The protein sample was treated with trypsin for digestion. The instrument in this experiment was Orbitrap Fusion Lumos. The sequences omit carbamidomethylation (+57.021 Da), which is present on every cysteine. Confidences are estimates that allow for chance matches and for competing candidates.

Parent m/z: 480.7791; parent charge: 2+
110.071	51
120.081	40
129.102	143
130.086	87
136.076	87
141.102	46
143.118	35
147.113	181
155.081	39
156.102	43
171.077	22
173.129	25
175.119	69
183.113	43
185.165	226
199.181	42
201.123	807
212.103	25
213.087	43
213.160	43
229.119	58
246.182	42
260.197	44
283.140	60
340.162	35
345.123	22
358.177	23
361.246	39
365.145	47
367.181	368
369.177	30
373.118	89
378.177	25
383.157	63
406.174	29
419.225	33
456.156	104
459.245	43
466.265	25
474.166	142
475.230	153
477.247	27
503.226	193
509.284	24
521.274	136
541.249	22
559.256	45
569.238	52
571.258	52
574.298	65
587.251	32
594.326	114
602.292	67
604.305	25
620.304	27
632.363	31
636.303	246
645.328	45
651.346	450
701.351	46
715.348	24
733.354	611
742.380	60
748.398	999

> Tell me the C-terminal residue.
It is lysine (K).

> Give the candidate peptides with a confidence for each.
1) VLPGGAGYVK [99%]

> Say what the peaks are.
mz,ion
129.102,y1-H2O
130.086,y1-NH3
136.076,imm Y
147.113,y1
185.165,a2
212.103,int PGG
213.160,b2
246.182,y2
283.140,int PGGA
340.162,int PGGAG
466.265,y4
503.226,int PGGAGY
594.326,y6
651.346,y7
748.398,y8

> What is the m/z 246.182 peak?
At m/z 246.182: y2, corresponding to the last 2 residues (VK), charge 1+.

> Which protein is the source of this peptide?
DJ-1/PfpI domain-containing protein (g.17238, A0A1B6F9S9, Cuerna arida), residues 110 to 119; it is shared, with other genes numbering 1.

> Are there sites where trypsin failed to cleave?
No, none.